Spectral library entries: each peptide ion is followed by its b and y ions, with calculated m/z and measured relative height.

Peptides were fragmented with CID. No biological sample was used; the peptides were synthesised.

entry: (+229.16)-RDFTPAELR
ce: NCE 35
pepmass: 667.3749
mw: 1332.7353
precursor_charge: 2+
m_z: [288.203, 343.695, 386.271, 417.246, 423.737, 459.256, 488.283, 501.298, 523.777, 580.319, 585.336, 648.367, 686.383, 749.414, 833.452, 917.504, 948.479, 1046.547, 1159.631]
int: [66.02, 1.00, 11.00, 1.00, 2.00, 4.00, 2.00, 18.99, 11.00, 12.00, 8.00, 4.00, 4.00, 4.00, 33.01, 5.00, 28.00, 100.00, 18.01]
ann: ["y2", "y6^2+", "b1", "y3", "b5^2+", "b6^2+", "y4", "b2", "b7^2+", "b8^2+", "y5", "b3", "y6", "b4", "y7", "b6", "y8", "b7", "b8"]

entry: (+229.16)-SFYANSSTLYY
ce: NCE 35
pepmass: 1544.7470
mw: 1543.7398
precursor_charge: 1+
m_z: [464.271, 627.334, 698.371, 812.414, 899.446, 986.478, 1087.526, 1200.610, 1363.673]
int: [10.00, 32.01, 36.01, 41.99, 36.01, 37.99, 60.01, 100.00, 70.02]
ann: ["b2", "b3", "b4", "b5", "b6", "b7", "b8", "b9", "b10"]

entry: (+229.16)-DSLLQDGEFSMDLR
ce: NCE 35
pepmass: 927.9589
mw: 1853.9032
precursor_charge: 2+
m_z: [288.203, 345.197, 403.230, 432.229, 545.313, 621.302, 658.397, 755.864, 768.371, 786.456, 897.413, 901.483, 954.435, 958.504, 1069.462, 1087.547, 1197.521, 1234.615, 1310.604, 1321.647, 1423.689, 1452.688, 1510.721, 1567.715, 1680.799]
int: [29.00, 11.00, 1.00, 8.00, 15.00, 4.00, 18.01, 2.00, 17.00, 16.00, 5.00, 100.00, 95.02, 4.00, 15.00, 18.99, 11.00, 8.00, 13.00, 4.00, 4.00, 3.00, 18.01, 85.01, 5.00]
ann: ["y2", "b1", "y3", "b2", "b3", "y5", "b4", "y13^2+", "y6", "b5", "y7", "b6", "y8", "b7", "y9", "b8", "y10", "b9", "y11", "b10", "y12", "b11", "y13", "b12", "b13"]

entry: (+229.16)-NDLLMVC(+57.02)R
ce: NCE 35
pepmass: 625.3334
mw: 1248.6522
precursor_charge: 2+
m_z: [175.119, 335.150, 344.213, 434.218, 453.730, 459.240, 565.258, 572.324, 678.343, 685.408, 791.427, 816.449, 906.454, 915.517, 1075.548]
int: [1.00, 6.00, 9.00, 7.00, 2.00, 100.00, 10.00, 18.01, 14.00, 35.01, 89.01, 45.00, 10.00, 34.01, 17.00]
ann: ["y1", "y2", "b1", "y3", "y7^2+", "b2", "y4", "b3", "y5", "b4", "y6", "b5", "y7", "b6", "b7"]

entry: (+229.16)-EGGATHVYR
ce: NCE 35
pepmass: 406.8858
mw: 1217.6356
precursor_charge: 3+
m_z: [175.119, 287.658, 338.182, 359.213, 373.701, 391.703, 402.212, 416.234, 430.722, 437.251, 441.238, 473.256, 522.769, 544.293, 574.310, 645.341, 675.357, 782.399]
int: [26.00, 75.98, 68.99, 9.00, 12.00, 64.01, 4.00, 6.00, 14.00, 100.00, 17.00, 23.00, 21.00, 43.99, 34.01, 52.00, 4.00, 2.00]
ann: ["y1", "y4^2+", "y2", "b1", "y6^2+", "b6^2+", "y7^2+", "b2", "y8^2+", "y3", "b7^2+", "b3", "b8^2+", "b4", "y4", "b5", "y5", "b6"]

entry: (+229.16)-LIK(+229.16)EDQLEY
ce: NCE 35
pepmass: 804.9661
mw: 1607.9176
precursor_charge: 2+
m_z: [343.254, 456.338, 471.823, 529.337, 593.366, 649.908, 714.429, 813.596, 942.639, 1057.666, 1153.594, 1185.724, 1266.678, 1298.808]
int: [4.00, 4.00, 6.00, 100.00, 34.01, 32.01, 74.02, 2.00, 2.00, 11.00, 6.00, 2.00, 6.00, 1.00]
ann: ["b1", "b2", "b4^2+", "b5^2+", "b6^2+", "b7^2+", "b8^2+", "b3", "b4", "b5", "y7", "b6", "y8", "b7"]

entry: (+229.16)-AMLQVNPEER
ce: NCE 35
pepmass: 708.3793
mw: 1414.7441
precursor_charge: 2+
m_z: [301.207, 304.162, 432.248, 433.204, 530.257, 545.332, 644.300, 673.390, 743.368, 772.459, 871.427, 886.502, 983.555, 984.511, 1112.597, 1115.551, 1241.640]
int: [27.00, 56.01, 40.99, 5.00, 32.01, 34.01, 26.00, 64.01, 27.00, 50.98, 34.01, 100.00, 2.00, 39.99, 68.99, 41.99, 29.00]
ann: ["b1", "y2", "b2", "y3", "y4", "b3", "y5", "b4", "y6", "b5", "y7", "b6", "b7", "y8", "b8", "y9", "b9"]

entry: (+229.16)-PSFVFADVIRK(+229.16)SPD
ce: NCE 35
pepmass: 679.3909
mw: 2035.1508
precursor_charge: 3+
m_z: [231.098, 318.130, 414.255, 416.248, 472.790, 522.324, 561.323, 579.838, 615.356, 660.392, 688.890, 738.425, 807.460, 811.959, 831.489, 855.475, 860.022, 878.497, 903.538, 944.573, 993.524, 1043.641, 1092.593, 1205.677, 1229.705, 1376.774]
int: [7.00, 1.00, 3.00, 3.00, 3.00, 100.00, 8.00, 9.00, 6.00, 64.01, 4.00, 11.00, 8.00, 9.00, 4.00, 10.00, 1.00, 6.00, 43.99, 3.00, 58.01, 3.00, 4.00, 2.00, 1.00, 2.00]
ann: ["y2", "y3", "b2", "y5^2+", "y6^2+", "y7^2+", "b3", "y8^2+", "y9^2+", "b4", "y10^2+", "y11^2+", "b5", "y12^2+", "y5", "y13^2+", "b11^2+", "b6", "b12^2+", "y6", "b7", "y7", "b8", "b9", "y9", "y10"]

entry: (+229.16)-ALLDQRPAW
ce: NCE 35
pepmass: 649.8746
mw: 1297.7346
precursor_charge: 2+
m_z: [205.097, 301.207, 373.187, 386.690, 414.291, 463.785, 527.375, 529.288, 547.830, 642.402, 657.347, 770.461, 772.374, 885.458, 926.562, 998.542]
int: [1.00, 7.00, 6.00, 2.00, 6.00, 12.00, 6.00, 1.00, 13.00, 100.00, 62.01, 2.00, 4.00, 3.00, 2.00, 4.00]
ann: ["y1", "b1", "y3", "y6^2+", "b2", "b6^2+", "b3", "y4", "b8^2+", "b4", "y5", "b5", "y6", "y7", "b6", "y8"]

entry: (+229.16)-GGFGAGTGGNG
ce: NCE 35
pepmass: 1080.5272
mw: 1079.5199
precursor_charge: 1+
m_z: [344.213, 462.194, 491.282, 533.231, 548.303, 590.253, 619.340, 676.362, 737.321, 777.409, 794.343, 834.431, 891.452, 1005.495]
int: [10.00, 3.00, 40.99, 1.00, 56.01, 4.00, 64.99, 47.00, 4.00, 60.01, 4.00, 41.99, 42.99, 100.00]
ann: ["b2", "y6", "b3", "y7", "b4", "y8", "b5", "b6", "y9", "b7", "y10", "b8", "b9", "b10"]

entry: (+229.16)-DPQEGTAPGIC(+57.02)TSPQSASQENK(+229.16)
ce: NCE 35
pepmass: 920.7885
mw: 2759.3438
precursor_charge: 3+
m_z: [345.197, 376.276, 490.319, 570.308, 609.320, 619.361, 652.836, 699.351, 703.360, 747.420, 756.373, 783.375, 834.452, 839.917, 857.420, 868.428, 905.489, 928.457, 952.473, 992.521, 1002.997, 1025.510, 1031.507, 1082.532, 1096.029, 1120.580, 1195.616, 1208.584, 1217.632, 1304.664, 1355.646, 1405.712, 1456.694, 1543.726, 1565.743, 1832.901]
int: [6.00, 10.00, 15.00, 7.00, 43.99, 21.00, 12.00, 13.00, 4.00, 13.00, 6.00, 26.00, 58.01, 12.00, 56.98, 2.00, 11.00, 100.00, 22.00, 23.00, 3.00, 4.00, 6.00, 8.00, 3.00, 3.00, 32.01, 5.00, 56.01, 15.00, 5.00, 5.00, 9.00, 18.99, 6.00, 1.00]
ann: ["b1", "y1", "y2", "b3", "y9^2+", "y3", "y10^2+", "b4", "y11^2+", "y4", "b5", "y12^2+", "y5", "y13^2+", "b6", "y14^2+", "y6", "b7", "y16^2+", "y7", "y17^2+", "b8", "y18^2+", "b9", "y19^2+", "y8", "b10", "y21^2+", "y9", "y10", "b11", "y11", "b12", "b13", "y12", "y15"]

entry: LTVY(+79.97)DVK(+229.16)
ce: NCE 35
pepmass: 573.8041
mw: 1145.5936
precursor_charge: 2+
m_z: [215.139, 314.207, 376.276, 417.204, 466.738, 475.344, 517.262, 557.237, 590.371, 672.264, 771.332, 833.401, 932.469]
int: [2.00, 1.00, 70.02, 1.00, 100.00, 18.01, 20.00, 15.00, 14.00, 9.00, 10.00, 35.01, 10.00]
ann: ["b2", "b3", "y1", "y4^2+", "y5^2+", "y2", "y6^2+", "b4", "y3", "b5", "b6", "y4", "y5"]